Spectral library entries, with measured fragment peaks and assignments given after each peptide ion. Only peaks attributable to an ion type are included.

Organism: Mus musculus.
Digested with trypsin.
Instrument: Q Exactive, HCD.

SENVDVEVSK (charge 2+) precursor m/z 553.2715
189.087: 100 [a2]
129.102: 71 [y1-18]
217.082: 64 [b2]
84.081: 49 [imm. K-17]
87.056: 44 [imm. N]
234.144: 38 [y2]
676.346: 35 [y6]
147.113: 34 [y1]
84.045: 31 [imm. E-18]
130.087: 26 [y1-17]
102.055: 25 [imm. E]
333.213: 21 [y3]
344.146: 19 [int(DVE)]
889.454: 17 [y8]
561.322: 15 [y5]
Conf.: 99%